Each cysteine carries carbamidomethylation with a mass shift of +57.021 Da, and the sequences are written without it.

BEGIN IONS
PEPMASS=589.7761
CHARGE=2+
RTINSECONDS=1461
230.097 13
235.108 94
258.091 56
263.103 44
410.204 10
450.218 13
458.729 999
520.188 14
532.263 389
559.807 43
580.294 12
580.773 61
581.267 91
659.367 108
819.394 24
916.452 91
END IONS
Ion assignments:
ion	m/z
internal PC-28	230.097
a2	235.108
internal PC	258.091
b2	263.103
y6^2	410.204
y7-17^2	450.218
y7^2	458.729
b4	520.188
y8^2	532.263
p-18^2	580.773
p-17^2	581.267
y5	659.367
y6	819.394
y7	916.452
Best hit: DFPCPVCRK
Confidence in the match: 99%
Mods: only the fixed ones | Formula: C50H79N15O14S2 | Intensity explained: 97% | Backbone bonds with an ion: 4 of 8 | Observed mass: 1177.538 Da

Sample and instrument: Sample details: run type: standard. Which fragmentation method? HCD. Origin: chemical peptide synthesis.